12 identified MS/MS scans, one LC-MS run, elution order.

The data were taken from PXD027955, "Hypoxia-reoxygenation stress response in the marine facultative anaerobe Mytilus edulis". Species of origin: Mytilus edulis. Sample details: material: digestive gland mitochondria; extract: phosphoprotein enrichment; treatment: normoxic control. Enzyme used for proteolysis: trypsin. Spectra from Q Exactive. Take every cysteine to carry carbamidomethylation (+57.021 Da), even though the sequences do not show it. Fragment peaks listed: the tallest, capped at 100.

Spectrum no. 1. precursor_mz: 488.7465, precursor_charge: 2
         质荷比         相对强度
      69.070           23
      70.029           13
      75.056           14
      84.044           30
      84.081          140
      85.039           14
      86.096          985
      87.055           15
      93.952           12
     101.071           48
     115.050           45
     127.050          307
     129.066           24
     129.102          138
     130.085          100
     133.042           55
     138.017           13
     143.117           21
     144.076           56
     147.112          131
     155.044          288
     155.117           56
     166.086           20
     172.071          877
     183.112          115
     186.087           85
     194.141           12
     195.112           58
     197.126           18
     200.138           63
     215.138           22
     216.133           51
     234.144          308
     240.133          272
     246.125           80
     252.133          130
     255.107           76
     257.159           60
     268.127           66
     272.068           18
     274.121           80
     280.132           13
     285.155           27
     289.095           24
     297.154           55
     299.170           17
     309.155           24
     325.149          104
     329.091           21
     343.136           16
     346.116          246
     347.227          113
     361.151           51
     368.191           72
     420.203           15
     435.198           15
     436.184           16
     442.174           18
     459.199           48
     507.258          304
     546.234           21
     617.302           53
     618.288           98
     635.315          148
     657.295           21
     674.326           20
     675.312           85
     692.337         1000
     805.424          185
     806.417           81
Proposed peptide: GNIGQCLSK (confidence 99%)
Formula: C39H69N13O14S
Residues whose order the peaks leave open: G1-N2
Peak annotations: 692.337 = y6; 86.096 = immonium L/I; 172.071 = b2; 234.144 = y2; 507.258 = y4; 155.044 = b2-NH3; 346.116 = GQC internal; 805.424 = y7; 635.315 = y5; 84.081 = immonium K-NH3; 129.102 = y1-H2O; 147.112 = y1; 347.227 = y3; 325.149 = b4-NH3; 130.085 = y1-NH3; 618.288 = y5-NH3; 186.087 = GQ internal; 675.312 = y6-NH3; 246.125 = CL-CO internal; 274.121 = CL internal; 268.127 = b3-NH3; 257.159 = a3; 144.076 = a2; 133.042 = immonium C(cam); 617.302 = y5-H2O; 361.151 = CLS internal; 216.133 = y2-H2O; 459.199 = IGQC internal; 101.071 = immonium Q; 84.044 = immonium Q-NH3; 285.155 = b3; 289.095 = QC internal; 309.155 = y5-H2O++; 674.326 = y6-H2O; 299.170 = IGQ internal; 87.055 = immonium N

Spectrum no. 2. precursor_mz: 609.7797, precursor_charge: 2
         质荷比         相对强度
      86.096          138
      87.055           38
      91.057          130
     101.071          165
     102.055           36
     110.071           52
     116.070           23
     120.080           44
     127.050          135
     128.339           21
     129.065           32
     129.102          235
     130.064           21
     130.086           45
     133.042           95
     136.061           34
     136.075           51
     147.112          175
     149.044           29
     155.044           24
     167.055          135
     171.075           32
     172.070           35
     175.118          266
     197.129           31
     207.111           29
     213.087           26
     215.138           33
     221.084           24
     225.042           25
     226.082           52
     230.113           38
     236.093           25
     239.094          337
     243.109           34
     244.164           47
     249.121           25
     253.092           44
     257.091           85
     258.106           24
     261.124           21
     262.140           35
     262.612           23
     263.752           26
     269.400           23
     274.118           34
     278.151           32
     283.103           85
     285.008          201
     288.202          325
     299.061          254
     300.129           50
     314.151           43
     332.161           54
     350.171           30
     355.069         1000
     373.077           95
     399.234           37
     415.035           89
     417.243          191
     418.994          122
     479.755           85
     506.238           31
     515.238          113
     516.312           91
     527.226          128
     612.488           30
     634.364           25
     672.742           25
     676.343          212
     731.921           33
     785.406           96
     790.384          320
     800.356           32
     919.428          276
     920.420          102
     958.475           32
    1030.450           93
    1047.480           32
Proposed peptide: GNQENCVEIR (confidence 99%)
Formula: C47H79N17O19S
Protein: MRC (MEDL_68372, A0A8S3VHE5)
Residues whose order the peaks leave open: G1-N2
Peak annotations: 288.202 = y2; 790.384 = y6; 919.428 = y7; 175.118 = y1; 676.343 = y5; 417.243 = y3; 101.071 = immonium Q; 86.096 = immonium L/I; 515.238 = y8-H2O++; 133.042 = immonium C(cam); 1030.450 = y8-NH3; 516.312 = y4; 283.103 = b3-NH3; 300.129 = b3; 87.055 = immonium N; 399.234 = y3-H2O; 102.055 = immonium E; 172.070 = b2; 1047.480 = y8; 155.044 = b2-NH3

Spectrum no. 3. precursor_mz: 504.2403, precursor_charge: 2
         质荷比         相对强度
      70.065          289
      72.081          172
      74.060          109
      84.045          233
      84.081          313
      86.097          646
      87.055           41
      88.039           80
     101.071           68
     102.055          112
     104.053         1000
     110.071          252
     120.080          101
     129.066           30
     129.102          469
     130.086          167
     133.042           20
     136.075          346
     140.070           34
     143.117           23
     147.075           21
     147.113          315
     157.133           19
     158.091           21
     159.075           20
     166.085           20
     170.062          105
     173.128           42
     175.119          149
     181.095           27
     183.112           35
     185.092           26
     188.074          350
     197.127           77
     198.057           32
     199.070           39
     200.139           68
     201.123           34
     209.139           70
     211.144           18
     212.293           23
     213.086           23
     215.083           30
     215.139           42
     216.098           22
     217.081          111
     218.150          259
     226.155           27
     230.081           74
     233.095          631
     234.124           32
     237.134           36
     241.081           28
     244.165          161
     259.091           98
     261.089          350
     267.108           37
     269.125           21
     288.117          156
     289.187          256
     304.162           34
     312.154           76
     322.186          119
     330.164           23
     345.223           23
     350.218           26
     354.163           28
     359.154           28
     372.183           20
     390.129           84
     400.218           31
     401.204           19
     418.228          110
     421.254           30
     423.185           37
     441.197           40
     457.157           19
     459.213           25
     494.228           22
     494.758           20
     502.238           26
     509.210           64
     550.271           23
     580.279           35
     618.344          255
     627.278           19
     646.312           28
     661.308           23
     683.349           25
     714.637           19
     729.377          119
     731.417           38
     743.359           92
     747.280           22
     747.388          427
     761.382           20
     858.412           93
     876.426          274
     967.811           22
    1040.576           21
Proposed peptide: MEELSEAAK (confidence 99%)
Formula: C41H70N10O17S
Protein: Eukaryotic translation initiation factor 5 (MEDL_11671, A0A8S3QMP5)
Residues whose order the peaks leave open: L4-S5
Peak annotations: 104.053 = immonium M; 86.097 = immonium L/I; 233.095 = a2; 129.102 = y1-H2O; 747.388 = y7; 261.089 = b2; 147.113 = y1; 84.081 = immonium K-NH3; 876.426 = y8; 218.150 = y2; 289.187 = y3; 618.344 = y6; 84.045 = immonium E-H2O; 130.086 = y1-NH3; 288.117 = SEA internal; 729.377 = y7-H2O; 102.055 = immonium E; 217.081 = SE internal; 418.228 = y4; 259.091 = EE internal; 858.412 = y8-H2O; 390.129 = b3; 312.154 = ELS-H2O internal; 200.139 = y2-H2O; 199.070 = SE-H2O internal; 201.123 = y2-NH3; 400.218 = y4-H2O; 359.154 = SEAA internal; 241.081 = EE-H2O internal; 330.164 = ELS internal; 401.204 = y4-NH3

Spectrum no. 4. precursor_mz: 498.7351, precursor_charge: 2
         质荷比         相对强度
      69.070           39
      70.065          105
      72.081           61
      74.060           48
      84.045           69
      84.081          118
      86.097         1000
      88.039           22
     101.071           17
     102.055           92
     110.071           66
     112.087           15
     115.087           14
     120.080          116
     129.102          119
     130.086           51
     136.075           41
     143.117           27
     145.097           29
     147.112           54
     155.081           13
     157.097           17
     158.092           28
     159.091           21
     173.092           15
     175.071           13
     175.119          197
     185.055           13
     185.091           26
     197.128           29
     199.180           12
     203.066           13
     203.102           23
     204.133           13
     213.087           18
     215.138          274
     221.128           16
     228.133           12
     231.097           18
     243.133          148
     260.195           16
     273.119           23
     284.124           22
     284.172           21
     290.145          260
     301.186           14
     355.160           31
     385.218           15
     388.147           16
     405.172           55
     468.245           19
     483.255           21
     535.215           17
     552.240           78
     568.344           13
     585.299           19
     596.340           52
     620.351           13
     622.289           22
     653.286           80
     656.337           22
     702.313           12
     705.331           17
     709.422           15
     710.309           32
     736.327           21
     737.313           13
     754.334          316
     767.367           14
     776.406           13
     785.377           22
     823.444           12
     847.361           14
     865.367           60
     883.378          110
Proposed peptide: IETTFDDR (confidence 99%)
Formula: C42H65N11O17
Residues whose order the peaks leave open: none
Peak annotations: 86.097 = immonium L/I; 754.334 = y6; 215.138 = a2; 290.145 = y2; 175.119 = y1; 243.133 = b2; 120.080 = immonium F; 883.378 = y7; 102.055 = immonium E; 653.286 = y5; 552.240 = y4; 84.045 = immonium E-H2O; 865.367 = y7-H2O; 405.172 = y3; 74.060 = immonium T; 158.092 = y1-NH3; 185.091 = TT-H2O internal; 273.119 = y2-NH3; 203.102 = TT internal; 88.039 = immonium D; 736.327 = y6-H2O; 213.087 = ET-H2O internal; 231.097 = ET internal; 535.215 = y4-NH3; 388.147 = y3-NH3; 112.087 = immonium R-NH3; 737.313 = y6-NH3
Likely co-fragmented peptide: KPGEAIIEAAETHK [z=3] - 147.112 = y1; 284.172 = y2; 385.218 = y3; 483.255 = b5; 585.299 = y5; 596.340 = b6; 656.337 = y6; 709.422 = b7; 785.377 = y7

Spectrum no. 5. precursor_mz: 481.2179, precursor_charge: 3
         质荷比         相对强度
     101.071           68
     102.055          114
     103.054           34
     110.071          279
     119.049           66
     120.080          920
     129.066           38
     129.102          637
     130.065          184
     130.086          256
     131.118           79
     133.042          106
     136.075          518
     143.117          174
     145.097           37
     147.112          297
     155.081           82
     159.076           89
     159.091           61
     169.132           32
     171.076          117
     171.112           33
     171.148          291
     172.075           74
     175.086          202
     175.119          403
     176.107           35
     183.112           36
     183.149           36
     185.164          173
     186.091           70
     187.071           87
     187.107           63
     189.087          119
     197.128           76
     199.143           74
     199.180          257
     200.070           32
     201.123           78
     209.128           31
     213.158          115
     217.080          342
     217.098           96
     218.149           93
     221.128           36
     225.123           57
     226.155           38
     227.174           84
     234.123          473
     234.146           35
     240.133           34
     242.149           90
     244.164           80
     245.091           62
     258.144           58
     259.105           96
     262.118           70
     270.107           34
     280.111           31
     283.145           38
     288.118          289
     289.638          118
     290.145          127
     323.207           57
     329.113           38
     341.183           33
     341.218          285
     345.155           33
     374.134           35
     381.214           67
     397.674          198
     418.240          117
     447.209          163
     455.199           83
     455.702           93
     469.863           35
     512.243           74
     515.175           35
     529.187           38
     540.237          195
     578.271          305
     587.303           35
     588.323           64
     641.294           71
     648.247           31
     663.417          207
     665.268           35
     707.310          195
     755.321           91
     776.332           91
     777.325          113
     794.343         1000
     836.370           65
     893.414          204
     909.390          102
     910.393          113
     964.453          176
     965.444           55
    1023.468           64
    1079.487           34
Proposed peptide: NFTDAVSECKDR (confidence 99%)
Formula: C58H92N18O23S
Protein: FARP2 (MEDL_32706, A0A8S3SE99)
Residues whose order the peaks leave open: N1-F2
Peak annotations: 794.343 = y6; 120.080 = immonium F; 234.123 = a2; 175.119 = y1; 578.271 = y4; 288.118 = TDA internal; 893.414 = y7; 397.674 = y6++; 540.237 = y9++; 707.310 = y5; 964.453 = y8; 447.209 = y7++; 290.145 = y2; 289.638 = y4++; 418.240 = y3; 102.055 = immonium E; 777.325 = y6-NH3; 133.042 = immonium C(cam); 776.332 = y6-H2O; 262.118 = b2; 245.091 = b2-NH3; 258.144 = AVS internal; 1079.487 = y9; 270.107 = TDA-H2O internal; 240.133 = AVS-H2O internal; 345.155 = b3-H2O

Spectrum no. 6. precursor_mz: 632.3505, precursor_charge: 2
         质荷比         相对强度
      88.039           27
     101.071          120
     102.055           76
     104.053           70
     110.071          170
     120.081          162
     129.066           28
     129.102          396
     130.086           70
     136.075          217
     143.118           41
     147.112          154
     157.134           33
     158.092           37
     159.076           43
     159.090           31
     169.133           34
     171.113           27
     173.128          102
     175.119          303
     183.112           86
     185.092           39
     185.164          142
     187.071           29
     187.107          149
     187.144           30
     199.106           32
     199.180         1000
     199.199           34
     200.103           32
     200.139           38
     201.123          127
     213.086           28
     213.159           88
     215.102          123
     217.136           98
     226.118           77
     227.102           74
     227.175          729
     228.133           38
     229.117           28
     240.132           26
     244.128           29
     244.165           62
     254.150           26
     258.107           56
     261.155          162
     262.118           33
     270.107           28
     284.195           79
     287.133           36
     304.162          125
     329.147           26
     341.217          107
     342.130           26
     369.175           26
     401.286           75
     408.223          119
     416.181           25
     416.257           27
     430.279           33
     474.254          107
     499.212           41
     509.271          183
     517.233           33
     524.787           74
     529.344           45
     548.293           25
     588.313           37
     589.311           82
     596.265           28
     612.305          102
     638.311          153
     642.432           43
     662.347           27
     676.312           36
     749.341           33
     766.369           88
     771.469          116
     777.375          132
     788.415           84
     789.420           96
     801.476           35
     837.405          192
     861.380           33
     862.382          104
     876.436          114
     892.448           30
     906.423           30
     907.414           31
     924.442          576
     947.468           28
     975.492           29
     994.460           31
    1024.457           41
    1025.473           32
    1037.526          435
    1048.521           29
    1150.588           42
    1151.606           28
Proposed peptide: ILISAQETFNK (confidence 99%)
Formula: C57H94N14O18
Protein: MICOS complex subunit MIC60 (MEDL_49631, A0A8S3TUH2)
Residues whose order the peaks leave open: none
Peak annotations: 199.180 = a2; 227.175 = b2; 924.442 = y8; 1037.526 = y9; 129.102 = y1-H2O; 837.405 = y7; 509.271 = y4; 120.081 = immonium F; 261.155 = y2; 147.112 = y1; 638.311 = y5; 201.123 = IS internal; 101.071 = immonium Q; 408.223 = y3; 173.128 = IS-CO internal; 766.369 = y6; 183.112 = IS-H2O internal; 102.055 = immonium E; 130.086 = y1-NH3; 258.107 = QE internal; 159.076 = SA internal; 287.133 = SAQ internal; 262.118 = FN internal; 749.341 = y6-NH3; 200.103 = AQ internal; 907.414 = y8-NH3; 906.423 = y8-H2O; 244.128 = y2-NH3; 329.147 = AQE internal

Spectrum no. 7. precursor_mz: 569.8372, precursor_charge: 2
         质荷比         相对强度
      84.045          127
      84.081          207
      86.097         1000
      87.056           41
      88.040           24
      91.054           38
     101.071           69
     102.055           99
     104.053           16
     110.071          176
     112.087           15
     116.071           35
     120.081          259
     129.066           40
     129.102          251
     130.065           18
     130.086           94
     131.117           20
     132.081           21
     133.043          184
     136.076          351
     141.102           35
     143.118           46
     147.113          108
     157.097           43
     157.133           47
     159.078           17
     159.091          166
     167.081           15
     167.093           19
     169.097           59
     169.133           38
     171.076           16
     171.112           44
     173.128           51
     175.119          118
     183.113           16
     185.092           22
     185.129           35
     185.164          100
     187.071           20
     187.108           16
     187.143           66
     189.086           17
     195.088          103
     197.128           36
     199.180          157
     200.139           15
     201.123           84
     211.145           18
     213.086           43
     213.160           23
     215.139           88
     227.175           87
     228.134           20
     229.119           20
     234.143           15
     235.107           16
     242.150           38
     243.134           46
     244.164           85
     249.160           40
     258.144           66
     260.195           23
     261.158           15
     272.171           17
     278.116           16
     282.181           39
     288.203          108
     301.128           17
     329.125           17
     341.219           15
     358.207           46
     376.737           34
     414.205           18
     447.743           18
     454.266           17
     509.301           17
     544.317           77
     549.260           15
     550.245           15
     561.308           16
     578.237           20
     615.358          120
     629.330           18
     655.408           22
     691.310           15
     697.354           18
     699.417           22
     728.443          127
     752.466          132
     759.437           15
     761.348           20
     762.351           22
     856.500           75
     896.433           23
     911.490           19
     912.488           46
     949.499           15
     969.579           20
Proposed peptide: LLCPAILNPK (confidence 99%)
Formula: C52H91N13O13S
Protein: RASA1 (MEDL_58062, A0A8S3UQZ3)
Residues whose order the peaks leave open: A5-L7
Peak annotations: 86.097 = immonium L/I; 129.102 = y1-H2O; 84.081 = immonium K-NH3; 133.043 = immonium C(cam); 199.180 = a2; 752.466 = y7; 147.113 = y1; 130.086 = y1-NH3; 227.175 = b2; 244.164 = y2; 912.488 = y8; 358.207 = y3; 87.056 = immonium N; 282.181 = PAI internal; 376.737 = y7++; 655.408 = y6; 454.266 = y4-NH3; 329.125 = CPA internal; 341.219 = ILN internal

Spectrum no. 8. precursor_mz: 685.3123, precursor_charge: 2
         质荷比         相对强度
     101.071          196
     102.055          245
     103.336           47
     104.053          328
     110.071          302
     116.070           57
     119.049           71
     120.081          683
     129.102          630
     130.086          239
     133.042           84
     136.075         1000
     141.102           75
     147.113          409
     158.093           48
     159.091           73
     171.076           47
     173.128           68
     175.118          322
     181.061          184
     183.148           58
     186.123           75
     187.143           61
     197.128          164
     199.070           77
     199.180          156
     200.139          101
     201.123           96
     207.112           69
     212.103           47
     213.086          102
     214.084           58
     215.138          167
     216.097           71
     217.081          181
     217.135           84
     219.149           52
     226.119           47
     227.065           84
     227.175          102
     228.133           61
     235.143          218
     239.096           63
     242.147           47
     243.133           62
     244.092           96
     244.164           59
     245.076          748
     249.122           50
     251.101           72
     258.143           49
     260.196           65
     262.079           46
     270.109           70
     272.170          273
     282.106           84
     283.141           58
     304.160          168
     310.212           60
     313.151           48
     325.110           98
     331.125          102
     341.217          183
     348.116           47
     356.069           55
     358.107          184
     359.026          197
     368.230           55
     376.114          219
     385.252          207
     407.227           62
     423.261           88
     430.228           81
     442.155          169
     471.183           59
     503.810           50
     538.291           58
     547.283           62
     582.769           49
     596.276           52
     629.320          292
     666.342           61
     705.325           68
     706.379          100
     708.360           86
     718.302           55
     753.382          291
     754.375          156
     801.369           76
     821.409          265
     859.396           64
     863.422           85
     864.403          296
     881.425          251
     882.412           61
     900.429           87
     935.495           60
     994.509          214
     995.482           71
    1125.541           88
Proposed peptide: EDMLQSQDYLK (confidence 90%)
Formula: C58H92N14O22S
Protein: F-actin cross-linking protein (MEDL_7186, A0A8S3Q5J1)
Residues whose order the peaks leave open: E1-D2
Peak annotations: 136.075 = immonium Y; 245.076 = b2; 129.102 = y1-H2O; 147.113 = y1; 104.053 = immonium M; 864.403 = y7-NH3; 753.382 = y6; 881.425 = y7; 102.055 = a1; 130.086 = y1-NH3; 376.114 = b3; 994.509 = y8; 101.071 = immonium Q; 358.107 = b3-H2O; 217.081 = a2; 331.125 = SQD internal; 1125.541 = y9; 423.261 = y3; 863.422 = y7-H2O; 227.065 = b2-H2O; 260.196 = y2; 666.342 = y5; 471.183 = b4-H2O; 538.291 = y4; 348.116 = a3

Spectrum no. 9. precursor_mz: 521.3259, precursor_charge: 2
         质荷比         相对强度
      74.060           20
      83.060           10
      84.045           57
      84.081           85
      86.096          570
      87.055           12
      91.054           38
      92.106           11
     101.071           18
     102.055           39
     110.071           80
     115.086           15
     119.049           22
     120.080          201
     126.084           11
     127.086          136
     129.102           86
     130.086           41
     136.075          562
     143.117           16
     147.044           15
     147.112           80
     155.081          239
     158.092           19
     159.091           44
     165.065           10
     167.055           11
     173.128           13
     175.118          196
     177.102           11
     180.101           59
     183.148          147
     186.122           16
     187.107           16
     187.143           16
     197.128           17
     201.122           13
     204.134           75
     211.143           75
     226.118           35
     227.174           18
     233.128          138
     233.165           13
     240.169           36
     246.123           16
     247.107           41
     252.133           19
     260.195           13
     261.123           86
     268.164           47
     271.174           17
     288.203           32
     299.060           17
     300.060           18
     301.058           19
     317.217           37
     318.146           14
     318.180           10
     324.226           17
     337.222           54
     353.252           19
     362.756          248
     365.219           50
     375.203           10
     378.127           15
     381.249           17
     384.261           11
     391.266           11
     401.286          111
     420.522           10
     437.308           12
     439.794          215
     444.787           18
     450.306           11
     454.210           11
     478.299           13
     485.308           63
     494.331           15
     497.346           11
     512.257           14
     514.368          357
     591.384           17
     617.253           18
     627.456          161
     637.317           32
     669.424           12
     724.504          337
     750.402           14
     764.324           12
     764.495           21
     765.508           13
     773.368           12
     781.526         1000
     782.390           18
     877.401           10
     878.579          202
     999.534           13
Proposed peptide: YPGPILLIR (confidence 99%)
Formula: C51H84N12O11
Protein: Protein ABHD16A,Protein ABHD16B (MEDL_22291, A0A8S3RP73)
Residues whose order the peaks leave open: none
Peak annotations: 781.526 = y7; 86.096 = immonium L/I; 136.075 = immonium Y; 514.368 = y4; 724.504 = y6; 362.756 = y6++; 155.081 = PG internal; 439.794 = y8++; 878.579 = y8; 175.118 = y1; 627.456 = y5; 183.148 = PI-CO internal; 233.128 = a2; 127.086 = PG-CO internal; 401.286 = y3; 261.123 = b2; 211.143 = PI internal; 365.219 = PGPI internal; 268.164 = GPI internal; 288.203 = y2; 764.495 = y7-NH3; 158.092 = y1-NH3; 252.133 = PGP internal; 227.174 = IL internal; 271.174 = y2-NH3; 591.384 = PGPILL internal; 381.249 = GPIL internal; 324.226 = PIL internal; 318.146 = b3; 478.299 = PGPIL internal; 437.308 = PILL internal; 497.346 = y4-NH3; 391.266 = y7++; 384.261 = y3-NH3

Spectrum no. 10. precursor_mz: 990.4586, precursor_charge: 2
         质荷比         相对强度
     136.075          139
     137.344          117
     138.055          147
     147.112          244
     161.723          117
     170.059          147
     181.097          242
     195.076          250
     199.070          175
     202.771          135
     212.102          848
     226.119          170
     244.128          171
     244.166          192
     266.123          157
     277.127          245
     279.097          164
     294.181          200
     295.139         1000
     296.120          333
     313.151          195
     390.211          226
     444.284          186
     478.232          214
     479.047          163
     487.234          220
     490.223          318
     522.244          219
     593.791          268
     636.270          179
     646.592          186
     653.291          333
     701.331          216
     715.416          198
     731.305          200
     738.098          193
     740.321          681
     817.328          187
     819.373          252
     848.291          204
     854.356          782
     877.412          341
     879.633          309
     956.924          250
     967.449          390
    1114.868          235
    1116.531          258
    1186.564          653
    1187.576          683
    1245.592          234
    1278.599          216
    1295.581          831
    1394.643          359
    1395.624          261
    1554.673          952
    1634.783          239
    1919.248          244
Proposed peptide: NPTICVNDVINSYNNDK (confidence 99%)
Formula: C82H130N24O31S
Protein: HLCS (MEDL_61780, A0A8S3V5B8)
Residues whose order the peaks leave open: N1-P2, N7-V9, N14-D16
Peak annotations: 295.139 = b3-H2O; 1554.673 = y13; 212.102 = b2; 1295.581 = y11; 854.356 = y7; 740.321 = y6; 967.449 = y8; 1394.643 = y12; 653.291 = y5; 296.120 = b3-NH3; 490.223 = y4; 195.076 = b2-NH3; 147.112 = y1; 487.234 = ICVN internal; 313.151 = b3; 636.270 = y5-NH3; 244.128 = y2-H2O; 136.075 = immonium Y

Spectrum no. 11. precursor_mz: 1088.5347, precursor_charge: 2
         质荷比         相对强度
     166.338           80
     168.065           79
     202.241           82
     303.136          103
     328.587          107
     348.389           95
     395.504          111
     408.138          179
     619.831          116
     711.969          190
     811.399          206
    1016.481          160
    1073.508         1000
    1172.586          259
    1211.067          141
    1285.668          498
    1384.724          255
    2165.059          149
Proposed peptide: YEDVADVVIVGGGPAGLSAACR (confidence 90%)
Formula: C93H150N26O32S
Protein: Electron transfer flavoprotein-ubiquinone oxidoreductase (MEDL_55155, A0A8S3UL54)
Residues whose order the peaks leave open: Y1-D3, V4-V7, G12-R22
Peak annotations: 1073.508 = y12; 1285.668 = y14; 1172.586 = y13; 1384.724 = y15; 408.138 = b3; 1016.481 = y11

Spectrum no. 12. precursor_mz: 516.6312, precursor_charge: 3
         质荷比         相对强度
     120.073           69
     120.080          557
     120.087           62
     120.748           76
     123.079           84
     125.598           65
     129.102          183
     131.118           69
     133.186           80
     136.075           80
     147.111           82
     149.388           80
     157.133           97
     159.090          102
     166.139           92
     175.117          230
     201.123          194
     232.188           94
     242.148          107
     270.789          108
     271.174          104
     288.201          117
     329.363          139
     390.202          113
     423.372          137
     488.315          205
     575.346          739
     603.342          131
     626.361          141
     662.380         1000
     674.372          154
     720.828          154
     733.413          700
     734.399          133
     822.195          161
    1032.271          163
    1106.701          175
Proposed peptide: LQEFLALASSSLLR (confidence 99%)
Formula: C70H118N18O21
Residues whose order the peaks leave open: L1-Q2, E3-L7, S11-L12
Peak annotations: 662.380 = y6; 575.346 = y5; 733.413 = y7; 120.080 = immonium F; 175.117 = y1; 488.315 = y4; 201.123 = SL internal; 288.201 = y2; 390.202 = EFL internal; 242.148 = b2; 271.174 = y2-NH3